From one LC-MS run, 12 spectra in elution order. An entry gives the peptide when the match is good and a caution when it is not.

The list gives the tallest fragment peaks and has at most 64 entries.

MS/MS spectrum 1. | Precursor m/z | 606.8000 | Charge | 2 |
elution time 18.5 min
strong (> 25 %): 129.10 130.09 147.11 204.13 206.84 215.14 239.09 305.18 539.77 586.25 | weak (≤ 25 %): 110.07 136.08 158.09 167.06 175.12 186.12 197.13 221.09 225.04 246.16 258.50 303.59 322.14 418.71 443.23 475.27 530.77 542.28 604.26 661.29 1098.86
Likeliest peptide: no confident match

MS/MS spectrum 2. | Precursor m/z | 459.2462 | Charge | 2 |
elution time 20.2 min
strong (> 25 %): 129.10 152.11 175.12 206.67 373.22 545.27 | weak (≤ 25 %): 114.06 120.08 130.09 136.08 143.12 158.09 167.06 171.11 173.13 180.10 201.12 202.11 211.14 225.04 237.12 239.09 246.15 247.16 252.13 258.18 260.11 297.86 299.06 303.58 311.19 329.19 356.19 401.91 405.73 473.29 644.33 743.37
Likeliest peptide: no confident match

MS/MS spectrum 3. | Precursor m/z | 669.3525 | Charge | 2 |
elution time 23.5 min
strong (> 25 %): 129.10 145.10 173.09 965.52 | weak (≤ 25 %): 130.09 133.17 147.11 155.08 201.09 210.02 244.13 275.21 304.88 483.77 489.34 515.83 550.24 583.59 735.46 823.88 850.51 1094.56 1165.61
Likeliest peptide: unassigned

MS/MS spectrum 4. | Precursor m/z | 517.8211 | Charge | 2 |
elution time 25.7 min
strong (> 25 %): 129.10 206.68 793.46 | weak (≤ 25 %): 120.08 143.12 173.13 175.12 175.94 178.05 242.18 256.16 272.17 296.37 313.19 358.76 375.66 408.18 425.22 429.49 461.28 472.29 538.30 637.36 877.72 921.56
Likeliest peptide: IKGVVLSYR
Certainty: 95%
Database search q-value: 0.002
Peak identities: y1 175.12, b2 242.18, int. GVV 256.16, y3-NH3 408.18, y3 425.22, y8²⁺ 461.28, y4 538.30, y5 637.36, y7 793.46, y8 921.56

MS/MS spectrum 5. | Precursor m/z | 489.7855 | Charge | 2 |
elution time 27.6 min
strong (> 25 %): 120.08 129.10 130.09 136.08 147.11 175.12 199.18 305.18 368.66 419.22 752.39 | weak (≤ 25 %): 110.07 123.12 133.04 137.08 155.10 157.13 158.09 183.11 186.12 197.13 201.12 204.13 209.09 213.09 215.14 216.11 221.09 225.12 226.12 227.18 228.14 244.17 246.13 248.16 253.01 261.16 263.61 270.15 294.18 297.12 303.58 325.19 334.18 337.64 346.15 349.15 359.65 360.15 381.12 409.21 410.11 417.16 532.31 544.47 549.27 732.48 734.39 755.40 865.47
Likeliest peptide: LLNSEKFK
Certainty: 55%
Could also be: anything else, probability 45%
Peak identities: Imm-F 120.08, y1 147.11, a2 199.18, b2 227.18, y2 294.18, y6-H2O 734.39, y6 752.39, y7 865.47

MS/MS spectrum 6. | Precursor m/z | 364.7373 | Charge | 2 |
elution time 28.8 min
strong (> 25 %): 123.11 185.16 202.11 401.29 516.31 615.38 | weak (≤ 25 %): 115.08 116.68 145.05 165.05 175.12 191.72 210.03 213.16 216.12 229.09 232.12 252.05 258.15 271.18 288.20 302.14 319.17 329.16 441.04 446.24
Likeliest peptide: no reliable match

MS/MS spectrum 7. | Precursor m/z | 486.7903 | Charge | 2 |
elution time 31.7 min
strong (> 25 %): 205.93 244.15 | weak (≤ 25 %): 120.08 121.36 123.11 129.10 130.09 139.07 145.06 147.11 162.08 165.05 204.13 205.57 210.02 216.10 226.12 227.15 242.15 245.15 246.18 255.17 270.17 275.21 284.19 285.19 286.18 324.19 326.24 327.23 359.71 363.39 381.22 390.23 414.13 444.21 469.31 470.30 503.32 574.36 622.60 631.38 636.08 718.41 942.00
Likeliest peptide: no peptide assigned

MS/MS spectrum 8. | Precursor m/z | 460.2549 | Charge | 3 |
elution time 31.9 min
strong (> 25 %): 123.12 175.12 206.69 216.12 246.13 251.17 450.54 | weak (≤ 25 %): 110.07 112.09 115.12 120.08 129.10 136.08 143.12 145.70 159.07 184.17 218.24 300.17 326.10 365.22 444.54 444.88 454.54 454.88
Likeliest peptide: none found

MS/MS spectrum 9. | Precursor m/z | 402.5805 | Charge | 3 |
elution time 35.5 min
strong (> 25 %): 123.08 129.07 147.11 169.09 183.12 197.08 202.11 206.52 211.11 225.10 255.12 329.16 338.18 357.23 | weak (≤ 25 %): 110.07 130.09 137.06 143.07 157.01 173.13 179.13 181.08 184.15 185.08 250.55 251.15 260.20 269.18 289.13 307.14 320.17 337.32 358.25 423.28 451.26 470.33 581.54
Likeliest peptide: LSHILGDIPLK
Certainty: 95%
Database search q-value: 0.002
Peak identities: Imm-H 110.07, y1-NH3 130.09, y1 147.11, a2 173.13, y3²⁺ 179.13, y2 260.20, b3-H2O 320.17, b3 338.18, b4 451.26, y4 470.33

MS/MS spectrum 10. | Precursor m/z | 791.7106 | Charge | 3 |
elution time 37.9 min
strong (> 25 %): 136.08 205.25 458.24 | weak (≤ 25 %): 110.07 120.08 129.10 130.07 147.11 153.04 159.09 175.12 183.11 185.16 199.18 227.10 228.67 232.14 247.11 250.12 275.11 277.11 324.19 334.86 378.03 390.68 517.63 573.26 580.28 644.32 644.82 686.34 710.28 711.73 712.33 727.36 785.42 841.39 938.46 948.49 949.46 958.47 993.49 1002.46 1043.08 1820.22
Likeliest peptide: no confident match

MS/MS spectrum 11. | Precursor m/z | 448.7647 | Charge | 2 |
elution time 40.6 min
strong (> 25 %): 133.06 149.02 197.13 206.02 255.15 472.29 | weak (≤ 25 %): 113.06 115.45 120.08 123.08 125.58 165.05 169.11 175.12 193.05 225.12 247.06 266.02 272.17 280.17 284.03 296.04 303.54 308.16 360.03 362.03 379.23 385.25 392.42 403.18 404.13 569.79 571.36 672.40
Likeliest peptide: no confident match

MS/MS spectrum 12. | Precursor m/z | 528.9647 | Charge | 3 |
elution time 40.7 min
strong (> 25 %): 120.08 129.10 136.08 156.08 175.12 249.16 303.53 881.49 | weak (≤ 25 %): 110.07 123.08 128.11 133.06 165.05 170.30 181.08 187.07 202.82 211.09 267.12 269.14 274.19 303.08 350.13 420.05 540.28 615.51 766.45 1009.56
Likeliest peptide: IYGEIKDLLEHVR
Certainty: 90%
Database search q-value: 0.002
Peak identities: Imm-H 110.07, Imm-Y 136.08, y1 175.12, int. GE 187.07, a2 249.16, y2 274.19, int. YGE 350.13, y4 540.28, y6 766.45, y7 881.49, y8 1009.56

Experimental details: The sample under study is from Pyrococcus furiosus. Sample details: material: His-tag affinity eluate from cell lysate; genotype: His-tagged rpoD (RNA polymerase subunit D); treatment: pulldown bait: His-tagged RNA polymerase; time: 12 hours growth; medium: half-strength SME with yeast extract, peptone, pyruvate; setting: 95 °C, anaerobic. Digestion of the proteins employed trypsin. The instrument used was Q Exactive HF.